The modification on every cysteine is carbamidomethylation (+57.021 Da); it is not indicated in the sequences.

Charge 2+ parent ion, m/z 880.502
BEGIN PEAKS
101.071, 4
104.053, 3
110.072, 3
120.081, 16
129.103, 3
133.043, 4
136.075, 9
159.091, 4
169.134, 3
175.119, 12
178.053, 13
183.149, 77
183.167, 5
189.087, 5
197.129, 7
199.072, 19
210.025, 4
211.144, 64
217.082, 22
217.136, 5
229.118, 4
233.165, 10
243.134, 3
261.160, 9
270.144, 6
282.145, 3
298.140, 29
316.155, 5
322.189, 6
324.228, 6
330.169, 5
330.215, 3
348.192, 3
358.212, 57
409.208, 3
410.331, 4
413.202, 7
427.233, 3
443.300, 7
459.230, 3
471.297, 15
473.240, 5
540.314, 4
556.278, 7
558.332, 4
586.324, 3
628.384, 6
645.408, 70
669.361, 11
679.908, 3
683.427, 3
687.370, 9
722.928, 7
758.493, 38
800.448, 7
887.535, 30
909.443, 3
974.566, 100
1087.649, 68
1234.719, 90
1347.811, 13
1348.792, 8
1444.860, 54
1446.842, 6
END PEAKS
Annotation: 974.57 = y8, 1234.72 = y10, 183.15 = PI-CO internal, 645.41 = y5, 1087.65 = y9, 211.14 = PI internal, 358.21 = PIF internal, 1444.86 = y12, 758.49 = y6, 887.54 = y7, 298.14 = b3-H2O, 217.08 = b2, 199.07 = b2-H2O, 120.08 = immonium F, 471.30 = PIFL internal, 1347.81 = y11, 175.12 = y1, 233.17 = IF-CO internal, 687.37 = PIFLSE internal, 261.16 = IF internal, 413.20 = b4, 722.93 = y12²⁺, 197.13 = VP internal, 322.19 = y2, 324.23 = IPL internal, 628.38 = y5-NH3, 189.09 = a2, 316.16 = b3, 330.17 = LSE internal, 558.33 = PIFLS internal, 243.13 = EI internal, 348.19 = FLS internal, 169.13 = VP-CO internal
Best hit: DTVPIFLSEIPLLFR [high]
Mods: none | Elemental formula: C85H134N18O22 | Share of listed intensity explained: 85% | Measured neutral mass: 1758.989 Da | Peptide ends: one end was not made by the enzyme | Stretches of unproven order: D1-T2, P11-L13

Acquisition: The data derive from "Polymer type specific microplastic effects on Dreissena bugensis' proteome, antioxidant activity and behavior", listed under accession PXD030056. This sample is of Dreissena rostriformis bugensis origin. Sample details: material: digestive gland. Enzymatic digestion was performed using trypsin. Instrument = Q Exactive HF-X.